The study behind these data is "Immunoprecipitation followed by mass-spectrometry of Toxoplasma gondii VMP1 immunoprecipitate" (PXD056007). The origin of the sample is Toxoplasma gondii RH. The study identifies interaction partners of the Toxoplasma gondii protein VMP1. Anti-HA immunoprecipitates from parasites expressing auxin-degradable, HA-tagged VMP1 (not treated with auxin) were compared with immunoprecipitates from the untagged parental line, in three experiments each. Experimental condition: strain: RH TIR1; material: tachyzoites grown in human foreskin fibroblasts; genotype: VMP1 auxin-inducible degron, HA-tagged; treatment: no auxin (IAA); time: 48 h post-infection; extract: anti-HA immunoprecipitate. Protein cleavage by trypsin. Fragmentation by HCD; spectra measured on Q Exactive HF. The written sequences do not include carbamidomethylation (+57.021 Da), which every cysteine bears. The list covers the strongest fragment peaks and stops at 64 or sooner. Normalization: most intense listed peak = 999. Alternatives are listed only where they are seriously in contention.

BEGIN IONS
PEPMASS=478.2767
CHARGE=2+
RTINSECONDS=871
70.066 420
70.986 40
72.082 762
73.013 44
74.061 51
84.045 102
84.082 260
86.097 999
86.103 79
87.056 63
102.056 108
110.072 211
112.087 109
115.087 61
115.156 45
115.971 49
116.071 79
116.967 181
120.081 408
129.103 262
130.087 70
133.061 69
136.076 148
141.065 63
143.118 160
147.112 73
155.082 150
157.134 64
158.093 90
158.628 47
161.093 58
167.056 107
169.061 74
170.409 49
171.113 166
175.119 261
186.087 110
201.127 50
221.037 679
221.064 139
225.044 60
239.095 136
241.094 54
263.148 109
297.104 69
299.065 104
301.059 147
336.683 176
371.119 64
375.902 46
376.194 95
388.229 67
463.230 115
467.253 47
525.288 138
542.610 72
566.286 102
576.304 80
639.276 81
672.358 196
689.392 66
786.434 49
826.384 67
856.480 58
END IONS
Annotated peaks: 175.119 (y1 +R) | 388.229 (y3 +NV) | 525.288 (y4 +H) | 263.148 (y4++) | 672.358 (y5 +F) | 336.683 (y5++) | 856.480 (y7 +AI) | 171.113 (b2 +VA) | 158.093 (y1-NH3) | 143.118 (a2) | 72.082 (immonium V) | 86.097 (immonium L/I) | 87.056 (immonium N) | 110.072 (immonium H) | 112.087 (immonium R-NH3) | 120.081 (immonium F)
Candidate sequences:
- VAIFHNVR | 99%
Molecular formula: C44H70N14O10
Precursor error: -1.1 ppm
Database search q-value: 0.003
Protein match: Lysophospholipase, putative (BN1205_033790, B9QG70)
Protein positions: 57-64
Protein's organism: Toxoplasma gondii
Residues the ladder does not order: N6-V7